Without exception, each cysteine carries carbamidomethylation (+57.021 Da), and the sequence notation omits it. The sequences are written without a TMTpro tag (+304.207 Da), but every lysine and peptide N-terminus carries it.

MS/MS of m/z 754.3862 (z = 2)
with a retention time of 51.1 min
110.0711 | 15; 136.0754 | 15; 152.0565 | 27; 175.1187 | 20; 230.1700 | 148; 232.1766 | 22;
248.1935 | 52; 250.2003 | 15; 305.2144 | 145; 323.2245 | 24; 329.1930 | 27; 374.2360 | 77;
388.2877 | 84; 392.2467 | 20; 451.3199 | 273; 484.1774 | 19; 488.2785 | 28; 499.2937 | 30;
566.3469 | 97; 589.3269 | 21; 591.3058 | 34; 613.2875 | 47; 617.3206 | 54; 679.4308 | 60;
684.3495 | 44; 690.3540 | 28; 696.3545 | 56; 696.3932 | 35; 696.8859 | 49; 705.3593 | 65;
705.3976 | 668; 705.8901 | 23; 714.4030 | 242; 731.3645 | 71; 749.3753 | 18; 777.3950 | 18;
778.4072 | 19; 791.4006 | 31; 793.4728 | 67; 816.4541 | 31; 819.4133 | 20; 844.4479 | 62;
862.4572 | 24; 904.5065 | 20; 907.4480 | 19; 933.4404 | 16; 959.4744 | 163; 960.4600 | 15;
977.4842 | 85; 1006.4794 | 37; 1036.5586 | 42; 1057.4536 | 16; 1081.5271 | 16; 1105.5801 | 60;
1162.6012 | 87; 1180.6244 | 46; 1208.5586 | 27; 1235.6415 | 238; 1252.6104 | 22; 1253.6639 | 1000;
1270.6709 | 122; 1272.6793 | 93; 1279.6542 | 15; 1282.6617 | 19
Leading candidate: S[Phospho]NENLDK - confident, 99%
PTMs: phosphorylation on S1
Formula: C48[13C]14H105N12[15N]4O24P
Matched intensity: 35%
From protein: UAP56-interacting factor (Fyttd1, Q91Z49)
Protein positions: 23-29
Taxon: Mus musculus
Ions assigned:
305.2144 → cleaved tag
451.3199 → y1+
488.2785 → b2-H3PO4+
566.3469 → y2+
617.3206 → b3-H3PO4+
679.4308 → y3+
705.3976 → prec-H3PO4++
731.3645 → b4-H3PO4+
793.4728 → y4+
844.4479 → b5-H3PO4+
904.5065 → y5-H2O+
959.4744 → b6-H3PO4+
1036.5586 → y6+
1057.4536 → b6+

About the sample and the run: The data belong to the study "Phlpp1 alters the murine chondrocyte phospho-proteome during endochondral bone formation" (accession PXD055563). Sample: Mus musculus. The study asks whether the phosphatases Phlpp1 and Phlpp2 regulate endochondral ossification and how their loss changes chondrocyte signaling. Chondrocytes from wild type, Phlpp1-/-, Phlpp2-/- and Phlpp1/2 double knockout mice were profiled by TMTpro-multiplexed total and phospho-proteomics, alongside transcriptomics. Conditions of this sample: material: chondrocytes; extract: phosphopeptide enriched (Fe-NTA); fraction: 10. Proteolysis: trypsin. Analysis was carried out on Orbitrap Fusion Lumos.